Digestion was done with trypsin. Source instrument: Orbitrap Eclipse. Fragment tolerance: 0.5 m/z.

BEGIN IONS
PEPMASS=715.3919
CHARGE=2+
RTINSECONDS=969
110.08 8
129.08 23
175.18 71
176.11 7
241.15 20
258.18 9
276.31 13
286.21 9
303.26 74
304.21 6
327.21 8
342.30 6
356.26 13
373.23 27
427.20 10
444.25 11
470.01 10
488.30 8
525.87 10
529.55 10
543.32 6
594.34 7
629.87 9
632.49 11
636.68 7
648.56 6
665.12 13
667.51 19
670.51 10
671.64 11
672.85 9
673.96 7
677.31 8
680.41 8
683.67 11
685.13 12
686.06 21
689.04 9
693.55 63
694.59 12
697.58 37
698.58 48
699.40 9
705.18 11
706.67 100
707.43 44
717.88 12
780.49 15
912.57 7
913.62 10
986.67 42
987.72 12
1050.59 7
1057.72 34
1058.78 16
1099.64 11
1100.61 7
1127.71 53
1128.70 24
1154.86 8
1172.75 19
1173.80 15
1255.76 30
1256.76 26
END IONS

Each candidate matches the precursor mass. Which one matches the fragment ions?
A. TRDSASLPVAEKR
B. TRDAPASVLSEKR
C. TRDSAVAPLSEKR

B fits best. Matched b and y ions: 11 for A, 14 for B and 12 for C.

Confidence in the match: high
Annotation:
706.67 → p-H2O^2
303.26 → y2
175.18 → y1
1127.71 → b11
986.67 → y9
1057.72 → y10
1255.76 → b12
373.23 → b3
1256.76 → b12 iso1
1128.70 → b11 iso1
241.15 → b2-NH3
1172.75 → y11
1058.78 → y10 iso1
1173.80 → y11 iso1
780.49 → b8-H2O
356.26 → b3-NH3
665.12 → y12^2
987.72 → y9 iso1
632.49 → y5
1099.64 → a11
444.25 → b4
427.20 → b4-NH3
529.55 → y10^2
286.21 → y2-NH3
258.18 → b2
594.34 → b6-H2O